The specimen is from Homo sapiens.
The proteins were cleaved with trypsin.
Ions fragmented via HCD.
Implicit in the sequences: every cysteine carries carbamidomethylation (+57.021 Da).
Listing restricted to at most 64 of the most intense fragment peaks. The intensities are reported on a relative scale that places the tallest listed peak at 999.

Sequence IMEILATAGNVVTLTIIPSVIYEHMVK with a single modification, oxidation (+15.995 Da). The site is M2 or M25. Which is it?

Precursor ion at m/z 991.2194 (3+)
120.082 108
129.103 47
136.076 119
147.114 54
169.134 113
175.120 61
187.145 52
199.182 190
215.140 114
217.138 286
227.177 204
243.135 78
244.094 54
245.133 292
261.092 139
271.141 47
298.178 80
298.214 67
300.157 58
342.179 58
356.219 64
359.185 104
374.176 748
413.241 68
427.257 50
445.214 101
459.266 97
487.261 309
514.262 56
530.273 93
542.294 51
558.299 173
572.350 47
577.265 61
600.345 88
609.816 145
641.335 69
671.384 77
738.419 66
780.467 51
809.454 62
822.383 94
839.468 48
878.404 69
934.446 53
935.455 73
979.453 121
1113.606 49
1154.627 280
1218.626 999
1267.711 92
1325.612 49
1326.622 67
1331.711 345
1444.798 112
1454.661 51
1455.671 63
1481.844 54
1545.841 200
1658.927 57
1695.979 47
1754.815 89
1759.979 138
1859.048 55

The position is M25, as in IMEILATAGNVVTLTIIPSVIYEHM(ox)VK. The assignment to M25 agrees with b3 at 374.176, y10 at 1218.626 and y11 at 1331.711, while the assignment to M2 does not.

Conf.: 0.99
Identified fragments: y10 at 1218.626, b3 at 374.176, y11 at 1331.711, b4 at 487.261, b2 at 245.133, a2 at 217.138, y10-CH4SO at 1154.627, int. IL at 227.177, y13 at 1545.841, int. IL-CO at 199.182, y10++ at 609.816, int. ME at 261.092, y15 at 1759.979, imm(Y) at 136.076, int. TL at 215.140, y12 at 1444.798, a4 at 459.266, y6 at 822.383, y4 at 530.273, y11-CH4SO at 1267.711, b5 at 600.345, int. IPS at 298.178, int. EI at 243.135, b6 at 671.384, int. ILA at 298.214, int. EIL at 356.219, int. AGNV at 342.179, y14 at 1658.927, y16 at 1859.048, y13-CH4SO at 1481.844, y1 at 147.114, int. TL-CO at 187.145, int. EILA at 427.257, b11 at 1113.606, a5 at 572.350, y1-H2O at 129.103, y15-CH4SO at 1695.979, int. GNV at 271.141